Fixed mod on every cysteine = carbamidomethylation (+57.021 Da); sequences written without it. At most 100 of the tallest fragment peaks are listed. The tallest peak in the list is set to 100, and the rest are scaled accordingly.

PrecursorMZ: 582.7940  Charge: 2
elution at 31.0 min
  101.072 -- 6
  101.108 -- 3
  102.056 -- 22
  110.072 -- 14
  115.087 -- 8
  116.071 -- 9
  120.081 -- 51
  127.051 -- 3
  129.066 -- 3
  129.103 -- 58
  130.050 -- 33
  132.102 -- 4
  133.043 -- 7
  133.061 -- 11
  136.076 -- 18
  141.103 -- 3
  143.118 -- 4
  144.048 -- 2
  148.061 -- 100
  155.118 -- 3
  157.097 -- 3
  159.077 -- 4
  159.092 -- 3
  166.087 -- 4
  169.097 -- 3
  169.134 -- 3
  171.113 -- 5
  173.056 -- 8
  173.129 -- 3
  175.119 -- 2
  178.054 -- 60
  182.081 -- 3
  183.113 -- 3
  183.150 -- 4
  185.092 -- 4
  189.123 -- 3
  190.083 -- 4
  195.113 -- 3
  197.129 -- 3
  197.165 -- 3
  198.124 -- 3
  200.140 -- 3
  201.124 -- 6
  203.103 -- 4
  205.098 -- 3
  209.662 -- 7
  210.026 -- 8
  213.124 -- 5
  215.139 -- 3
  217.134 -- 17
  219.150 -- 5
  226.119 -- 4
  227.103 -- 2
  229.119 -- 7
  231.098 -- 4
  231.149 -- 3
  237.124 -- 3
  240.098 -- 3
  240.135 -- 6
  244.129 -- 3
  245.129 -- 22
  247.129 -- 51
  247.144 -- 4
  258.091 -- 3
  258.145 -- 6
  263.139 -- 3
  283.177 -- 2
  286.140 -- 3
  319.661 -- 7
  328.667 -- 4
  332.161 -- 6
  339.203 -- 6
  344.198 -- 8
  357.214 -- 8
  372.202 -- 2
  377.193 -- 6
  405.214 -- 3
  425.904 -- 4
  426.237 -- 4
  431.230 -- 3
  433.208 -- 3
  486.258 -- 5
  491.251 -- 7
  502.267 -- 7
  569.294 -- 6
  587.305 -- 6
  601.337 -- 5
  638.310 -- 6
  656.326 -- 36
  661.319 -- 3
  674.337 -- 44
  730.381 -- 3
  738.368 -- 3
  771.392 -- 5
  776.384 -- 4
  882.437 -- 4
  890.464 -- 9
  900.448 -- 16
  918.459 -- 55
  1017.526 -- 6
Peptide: KEVETSPFVE
Probability correct: 0.99
Precursor mass error: +2.1 ppm
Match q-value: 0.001
Residues the ladder does not order: K1-E2
Explained peaks:
101.108	a1
102.056	imm(E)
120.081	imm(F)
130.050	y1-H2O
148.061	y1
157.097	internal SP-CO
185.092	internal SP
203.103	internal ET-CO
217.134	internal PF-CO
219.150	internal FV-CO
229.119	y2-H2O
231.098	internal ET
240.135	b2-H2O
245.129	internal PF
247.129	y2
247.144	internal FV
258.145	b2
286.140	internal TSP
328.667	b6-H2O^2
332.161	internal SPF
339.203	b3-H2O
344.198	internal PFV
357.214	b3
377.193	b7-H2O^2
431.230	internal SPFV
433.208	internal TSPF
486.258	b4
491.251	y4
569.294	b5-H2O
587.305	b5
656.326	b6-H2O
661.319	y6-H2O
674.337	b6
771.392	b7
890.464	a8
900.448	b8-H2O
918.459	b8
1017.526	b9

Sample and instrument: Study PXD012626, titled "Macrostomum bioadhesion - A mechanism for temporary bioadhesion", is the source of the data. Sample from Macrostomum lignano. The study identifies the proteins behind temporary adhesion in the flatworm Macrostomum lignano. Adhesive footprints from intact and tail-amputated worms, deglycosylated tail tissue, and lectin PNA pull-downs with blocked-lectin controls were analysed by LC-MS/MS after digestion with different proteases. Sample details: strain: DV1; material: tail tissue; extract: deglycosylated. The digestion used Lys-N. Setup: Q Exactive, HCD.